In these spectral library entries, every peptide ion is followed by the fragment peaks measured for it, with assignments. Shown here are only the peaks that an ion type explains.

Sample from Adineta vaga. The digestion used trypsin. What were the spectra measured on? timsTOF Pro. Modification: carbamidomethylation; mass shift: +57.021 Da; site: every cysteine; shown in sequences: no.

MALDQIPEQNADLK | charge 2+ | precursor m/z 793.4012
    316.173 : 3 "b3"
    357.176 : 7 "internal-LDQ"
    375.228 : 3 "y3"
    428.213 : 3 "internal-ALDQ"
    431.197 : 9 "b4"
    470.264 : 4 "internal-LDQI"
    531.260 : 4 "a5"
    542.230 : 5 "b5-NH3"
    559.255 : 27 "b5"
    560.304 : 4 "y5"
    644.344 : 11 "a6"
    655.268 : 7 "internal-PEQNAD"
    655.319 : 7 "b6-NH3"
    672.339 : 27 "b6"
    688.362 : 3 "y6"
    817.406 : 3 "y7"
    914.457 : 100 "y8"
    1027.543 : 12 "y9"
    1155.608 : 4 "y10"
    1270.628 : 4 "y11"
    1271.630 : 4 "y11 iso1"
Chance of being right: 0.99

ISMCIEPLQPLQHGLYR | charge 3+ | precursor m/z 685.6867
    292.079 : 15 "internal-MC"
    339.202 : 15 "internal-PLQ"
    403.164 : 16 "internal-CIE"
    492.196 : 21 "b4"
    492.281 : 25 "y8²⁺"
    508.291 : 12 "y4"
    577.286 : 12 "a5"
    605.283 : 16 "b5"
    618.983 : 14 "y15³⁺"
    619.320 : 20 "y15³⁺ iso1"
    645.350 : 27 "y5"
    661.373 : 100 "y11²⁺"
    716.896 : 12 "y12-H2O²⁺"
    717.388 : 29 "y12-NH3²⁺"
    717.892 : 31 "y12-NH3²⁺ iso1"
    725.896 : 41 "y12²⁺"
    734.321 : 16 "b6"
    773.407 : 27 "y6"
    782.437 : 26 "y13²⁺"
    782.938 : 32 "y13²⁺ iso1"
    862.452 : 16 "y14²⁺"
    927.970 : 27 "y15²⁺"
    971.483 : 29 "y16²⁺"
    983.539 : 63 "y8"
    1321.743 : 17 "y11"
Chance of being right: 0.99

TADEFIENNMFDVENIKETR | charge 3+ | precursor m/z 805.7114
    392.148 : 18 "internal-DEF"
    399.146 : 15 "b4-H2O"
    417.163 : 20 "b4"
    494.776 : 11 "y8²⁺"
    505.228 : 10 "internal-DEFI"
    533.303 : 19 "y4"
    536.234 : 20 "a5"
    546.223 : 9 "b5-H2O"
    552.291 : 14 "y9²⁺"
    564.233 : 64 "b5"
    625.822 : 17 "y10²⁺"
    649.323 : 13 "a6"
    659.308 : 17 "b6-H2O"
    677.321 : 35 "b6"
    691.344 : 21 "y11²⁺"
    748.371 : 18 "y12²⁺"
    748.870 : 18 "y12²⁺ iso1"
    760.435 : 13 "y6"
    800.040 : 16 "precursor-NH3³⁺"
    860.903 : 19 "y14-H2O²⁺"
    861.400 : 29 "y14-NH3²⁺"
    869.907 : 100 "y14²⁺"
    889.474 : 24 "y7"
    926.450 : 87 "y15²⁺"
    999.983 : 36 "y16²⁺"
    1064.502 : 11 "y17²⁺"
    1103.562 : 24 "y9"
    1122.018 : 36 "y18²⁺"
    1250.641 : 18 "y10"
Chance of being right: 0.99